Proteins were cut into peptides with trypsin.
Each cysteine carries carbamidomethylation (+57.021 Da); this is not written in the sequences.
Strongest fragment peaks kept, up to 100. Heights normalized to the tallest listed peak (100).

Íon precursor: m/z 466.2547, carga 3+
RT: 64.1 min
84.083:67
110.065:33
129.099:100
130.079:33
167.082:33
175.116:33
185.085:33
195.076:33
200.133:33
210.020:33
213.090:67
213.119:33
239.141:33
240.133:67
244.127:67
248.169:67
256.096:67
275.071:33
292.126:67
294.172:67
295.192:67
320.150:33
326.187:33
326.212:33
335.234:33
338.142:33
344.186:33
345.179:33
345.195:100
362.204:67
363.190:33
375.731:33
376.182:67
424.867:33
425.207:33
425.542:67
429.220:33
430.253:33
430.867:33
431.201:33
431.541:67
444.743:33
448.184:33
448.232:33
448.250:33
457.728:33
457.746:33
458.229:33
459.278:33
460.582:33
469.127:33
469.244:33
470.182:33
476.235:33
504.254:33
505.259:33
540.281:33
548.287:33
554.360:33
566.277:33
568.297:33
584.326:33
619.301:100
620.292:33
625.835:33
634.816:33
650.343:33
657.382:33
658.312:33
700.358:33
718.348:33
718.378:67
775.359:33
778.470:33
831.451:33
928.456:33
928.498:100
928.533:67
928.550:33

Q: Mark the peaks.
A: y3+ = 376.18; y5+ = 619.30; y6+ = 718.38; y7+ = 831.45; y8+ = 928.50; y11++ = 650.34; b2+ = 213.09; b4+ = 469.24; b5+ = 566.28; b7+ = 778.47; b10++ = 568.30; b11++ = 625.84; y1-H2O+ = 129.10; y2-H2O+ = 244.13; y6-H2O+ = 700.36; y10-NH3++ = 584.33; b2-H2O+ = 195.08; b5-H2O+ = 548.29; a2+ = 185.09; precursor-NH3+++ = 460.58; imm. K-NH3 = 84.08

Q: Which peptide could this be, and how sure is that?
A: PDQKPIVDKNDK
Match confidence: near certain, 99%
Lower-ranked matches: none

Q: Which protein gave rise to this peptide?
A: Cytotoxin associated protein A (cagA, F8V3L7, Helicobacter pylori), residues 41 to 52.

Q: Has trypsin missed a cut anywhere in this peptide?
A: 1 altogether: after K9.